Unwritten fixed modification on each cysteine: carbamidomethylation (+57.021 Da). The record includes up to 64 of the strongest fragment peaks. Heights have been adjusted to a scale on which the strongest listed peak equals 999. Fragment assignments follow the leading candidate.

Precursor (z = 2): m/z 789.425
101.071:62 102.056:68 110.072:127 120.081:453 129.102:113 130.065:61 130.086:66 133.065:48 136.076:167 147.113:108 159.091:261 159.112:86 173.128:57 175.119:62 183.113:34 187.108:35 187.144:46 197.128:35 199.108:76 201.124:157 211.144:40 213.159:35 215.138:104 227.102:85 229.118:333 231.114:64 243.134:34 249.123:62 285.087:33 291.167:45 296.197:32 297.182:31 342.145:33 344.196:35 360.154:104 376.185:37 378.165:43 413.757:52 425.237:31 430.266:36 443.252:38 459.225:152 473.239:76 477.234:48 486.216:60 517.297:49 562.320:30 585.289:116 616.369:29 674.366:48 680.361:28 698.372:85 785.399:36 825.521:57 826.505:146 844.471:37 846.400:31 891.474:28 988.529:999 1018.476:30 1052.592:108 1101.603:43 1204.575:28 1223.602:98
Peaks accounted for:
- 988.529: y10
- 120.081: imm(F)
- 229.118: b2
- 201.124: a2
- 459.225: b4-H2O
- 585.289: int PGTTEV
- 129.102: y1-H2O
- 147.113: y1
- 360.154: int EFT-H2O
- 215.138: int TL
- 102.056: imm(E)
- 130.086: y1-NH3
- 231.114: int FT-H2O
- 249.123: int FT
- 486.216: int PGTTE
- 477.234: b4
- 187.144: int TL-CO
- 291.167: y3
- 378.165: int EFT
- 1101.603: y11
- 211.144: int LP
- 443.252: int TEVI
- 376.185: b3
- 213.159: int VI
- 187.108: y2-NH3
- 197.128: int TL-H2O
- 891.474: y9
Sequences that fit:
1. VEFTLPGTTEVISGK: 0.99
Chemical formula: C71H116N16O24 | Monoisotopic mass: 1576.8348 Da | Bond coverage: 7 of 14 | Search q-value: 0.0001 | Order taken from the database: V1-E2, G7-I12, S13-G14

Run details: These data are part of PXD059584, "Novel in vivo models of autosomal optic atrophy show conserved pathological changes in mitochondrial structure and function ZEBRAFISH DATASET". Source species: Danio rerio. Recorded for this sample: material: larval heads. The peptides come from proteins digested with trypsin. The mass spectrometer was Q Exactive. Multiply charged fragments may be listed at their singly charged m/z, since the data were charge-deconvoluted.